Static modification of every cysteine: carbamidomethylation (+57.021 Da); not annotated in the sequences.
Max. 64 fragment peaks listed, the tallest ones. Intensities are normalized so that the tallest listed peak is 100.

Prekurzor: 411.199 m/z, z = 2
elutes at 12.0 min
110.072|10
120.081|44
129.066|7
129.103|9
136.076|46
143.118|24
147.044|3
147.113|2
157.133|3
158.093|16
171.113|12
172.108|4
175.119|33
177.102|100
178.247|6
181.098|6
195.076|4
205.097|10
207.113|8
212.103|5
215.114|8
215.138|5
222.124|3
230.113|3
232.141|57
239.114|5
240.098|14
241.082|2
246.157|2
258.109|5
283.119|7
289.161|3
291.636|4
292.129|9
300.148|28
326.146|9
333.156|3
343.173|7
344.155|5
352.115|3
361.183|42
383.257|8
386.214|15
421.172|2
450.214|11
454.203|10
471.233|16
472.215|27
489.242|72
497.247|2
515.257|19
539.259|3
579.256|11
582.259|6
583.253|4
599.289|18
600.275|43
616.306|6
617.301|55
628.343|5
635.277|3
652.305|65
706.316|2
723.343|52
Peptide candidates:
1. GFQQEGR 0.99
Molecular formula: C34H52N12O12
Calculated monoisotopic mass: 820.3828 Da
Share of listed intensity explained: 58%
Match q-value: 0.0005
Measured neutral mass: 820.383 Da
Order not shown by the fragments: G1-F2
Annotation:
y1+: 175.119
y2+: 232.141
y3+: 361.183
y4+: 489.242
y5+: 617.301
b2+: 205.097
b3+: 333.156
y1-NH3+: 158.093
y2-NH3+: 215.114
y3-H2O+: 343.173
y3-NH3+: 344.155
y4-H2O+: 471.233
y4-NH3+: 472.215
y5-H2O+: 599.289
y5-NH3+: 600.275
y5-H2O++: 300.148
a2+: 177.102
int QE-CO: 230.113
int QE-H2O: 240.098
int QE: 258.109
immonium F: 120.081

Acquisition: The sample analysed here came from Moorella thermoacetica ATCC 39073. Experimental condition: strain: ATCC 39073. Enzymatic digestion was performed using trypsin. Acquired on Orbitrap Fusion Lumos with HCD.